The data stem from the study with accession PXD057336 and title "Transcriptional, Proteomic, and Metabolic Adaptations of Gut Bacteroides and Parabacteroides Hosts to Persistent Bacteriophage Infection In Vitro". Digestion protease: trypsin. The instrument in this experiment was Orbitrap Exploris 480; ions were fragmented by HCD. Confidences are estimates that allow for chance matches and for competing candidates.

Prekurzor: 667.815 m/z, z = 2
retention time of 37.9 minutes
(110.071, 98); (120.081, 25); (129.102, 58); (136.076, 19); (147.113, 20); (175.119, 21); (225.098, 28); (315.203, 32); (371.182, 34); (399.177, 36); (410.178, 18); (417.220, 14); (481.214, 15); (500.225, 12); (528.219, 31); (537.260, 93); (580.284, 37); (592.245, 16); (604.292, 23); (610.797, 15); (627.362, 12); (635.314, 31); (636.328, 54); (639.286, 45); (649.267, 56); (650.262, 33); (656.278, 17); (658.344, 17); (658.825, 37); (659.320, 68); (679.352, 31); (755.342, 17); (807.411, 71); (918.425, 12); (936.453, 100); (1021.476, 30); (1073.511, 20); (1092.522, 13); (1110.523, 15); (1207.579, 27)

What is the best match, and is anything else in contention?
GGFHEQVYNQR
Certainty: very high

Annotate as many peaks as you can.
110.071 → immonium H
120.081 → immonium F
136.076 → immonium Y
175.119 → y1
371.182 → a4
399.177 → b4
417.220 → y3
500.225 → a5
528.219 → b5
537.260 → y8^2
580.284 → y4
610.797 → y9^2
656.278 → b6
679.352 → y5
755.342 → b7
807.411 → y6
936.453 → y7
1073.511 → y8
Apparently also in the isolation window: KPGSIGAC(+57.02)SYPAK [z=2] - y1 147.113, y3 315.203, b10 1021.476, y11 1110.523, y12 1207.579